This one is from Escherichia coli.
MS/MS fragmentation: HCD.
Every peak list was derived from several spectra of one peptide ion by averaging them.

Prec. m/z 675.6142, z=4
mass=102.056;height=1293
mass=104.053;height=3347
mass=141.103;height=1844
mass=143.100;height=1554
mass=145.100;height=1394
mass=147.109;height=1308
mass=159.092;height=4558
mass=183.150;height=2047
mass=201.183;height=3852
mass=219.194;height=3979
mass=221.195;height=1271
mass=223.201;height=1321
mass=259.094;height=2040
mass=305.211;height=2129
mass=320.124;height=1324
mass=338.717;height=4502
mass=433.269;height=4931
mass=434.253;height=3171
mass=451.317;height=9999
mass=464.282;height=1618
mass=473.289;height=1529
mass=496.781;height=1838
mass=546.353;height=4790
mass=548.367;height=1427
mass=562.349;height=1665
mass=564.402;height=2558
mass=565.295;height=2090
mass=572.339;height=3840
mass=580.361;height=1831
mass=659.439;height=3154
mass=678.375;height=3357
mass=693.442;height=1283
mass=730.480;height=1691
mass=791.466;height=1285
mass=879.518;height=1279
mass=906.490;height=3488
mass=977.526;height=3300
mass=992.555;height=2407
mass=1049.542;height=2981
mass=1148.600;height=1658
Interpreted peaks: y1 451.317, y2 580.361, y6 992.555, y6++ 496.781, b1 433.269, b2 546.353, b3 659.439, b4 730.480, y2-H2O 562.349, int. DFG 320.124, imm E 102.056, cleaved tag 305.211
Candidate sequences:
1. [iTRAQ8plex]-QIIANTVDFGASDAPLSDEK[iTRAQ8plex], probable, 90%
Molecular formula: C104[13C]14H191N29[15N]2O40 | Backbone bonds with an ion: 7 of 19 | Source protein: Phosphate-binding protein PstS (pstS, P0AG82) | Residues whose order the peaks leave open: N5-A14, P15-D18